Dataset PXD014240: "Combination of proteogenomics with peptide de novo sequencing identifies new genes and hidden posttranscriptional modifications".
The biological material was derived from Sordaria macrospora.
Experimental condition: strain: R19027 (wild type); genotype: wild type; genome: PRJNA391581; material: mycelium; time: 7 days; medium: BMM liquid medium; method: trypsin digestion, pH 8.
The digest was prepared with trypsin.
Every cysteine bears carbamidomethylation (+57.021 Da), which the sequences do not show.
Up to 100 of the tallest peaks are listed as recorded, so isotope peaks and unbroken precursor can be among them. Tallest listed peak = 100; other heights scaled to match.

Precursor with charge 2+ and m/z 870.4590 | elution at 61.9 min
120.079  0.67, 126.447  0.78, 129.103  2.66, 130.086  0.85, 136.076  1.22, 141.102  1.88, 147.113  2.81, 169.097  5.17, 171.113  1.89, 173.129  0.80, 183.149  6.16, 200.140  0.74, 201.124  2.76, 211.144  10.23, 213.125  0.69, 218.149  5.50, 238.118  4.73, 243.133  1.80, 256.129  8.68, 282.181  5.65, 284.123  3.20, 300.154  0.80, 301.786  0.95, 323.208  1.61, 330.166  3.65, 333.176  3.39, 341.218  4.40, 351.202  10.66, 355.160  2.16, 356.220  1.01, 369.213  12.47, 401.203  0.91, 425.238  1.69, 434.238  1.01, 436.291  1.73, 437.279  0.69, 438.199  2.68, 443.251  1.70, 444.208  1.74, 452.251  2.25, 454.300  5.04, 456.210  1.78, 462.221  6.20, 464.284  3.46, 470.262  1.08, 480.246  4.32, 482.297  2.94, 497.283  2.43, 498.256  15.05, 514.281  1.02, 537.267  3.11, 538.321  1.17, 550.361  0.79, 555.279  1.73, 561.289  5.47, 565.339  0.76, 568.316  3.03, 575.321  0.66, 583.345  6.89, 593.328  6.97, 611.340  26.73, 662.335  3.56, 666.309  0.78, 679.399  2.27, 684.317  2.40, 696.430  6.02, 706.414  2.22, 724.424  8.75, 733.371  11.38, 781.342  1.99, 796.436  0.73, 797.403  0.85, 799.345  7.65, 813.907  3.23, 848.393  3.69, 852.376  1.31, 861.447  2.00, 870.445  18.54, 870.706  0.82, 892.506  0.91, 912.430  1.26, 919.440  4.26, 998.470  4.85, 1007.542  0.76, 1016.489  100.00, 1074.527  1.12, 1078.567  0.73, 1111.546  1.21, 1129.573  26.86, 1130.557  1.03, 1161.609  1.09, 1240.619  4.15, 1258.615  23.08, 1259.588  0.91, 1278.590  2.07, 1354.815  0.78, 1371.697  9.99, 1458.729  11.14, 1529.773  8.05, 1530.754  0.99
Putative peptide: LPASLELPADATVEDAK (0.99)
Chemical formula: C76H126N18O28
Intensity explained: 82%
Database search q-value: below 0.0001
From protein: very-long-chain enoyl-CoA reductase (SMACR_04071, A0A8S8ZID6)
Observed mass: 1738.903 Da
Order not shown by the fragments: none
Identified fragments: 1016.489 -> y10, 1129.573 -> y11, 611.340 -> b6, 1258.615 -> y12, 498.256 -> internal-PASLE, 369.213 -> b4, 733.371 -> y7, 1458.729 -> y14, 351.202 -> b4-H2O, 211.144 -> b2, 1371.697 -> y13, 724.424 -> b7, 256.129 -> internal-PAS, 1529.773 -> y15, 593.328 -> b6-H2O, 583.345 -> a6, 462.221 -> y4, 183.149 -> a2, 696.430 -> a7, 282.181 -> b3, 218.149 -> y2, 561.289 -> y5, 169.097 -> internal-PA, 454.300 -> a5, 998.470 -> y10-H2O, 238.118 -> internal-PAS-H2O, 341.218 -> a4, 919.440 -> y9, 848.393 -> y8, 330.166 -> internal-SLE, 662.335 -> y6, 464.284 -> b5-H2O, 333.176 -> y3, 813.907 -> y16(2+), 284.123 -> internal-PAD, 482.297 -> b5, 147.113 -> y1, 201.124 -> y2-NH3, 129.103 -> y1-H2O, 706.414 -> b7-H2O, 355.160 -> internal-PADA, 861.447 -> precursor-H2O(2+), 141.102 -> internal-PA-CO, 243.133 -> internal-LE, 456.210 -> internal-PADAT, 444.208 -> y4-H2O, 555.279 -> internal-PADATV, 443.251 -> internal-SLEL, 1161.609 -> b12-H2O, 356.220 -> internal-LEL, 892.506 -> b9, 401.203 -> internal-ASLE, 130.086 -> y1-NH3, 1007.542 -> b10, 200.140 -> y2-H2O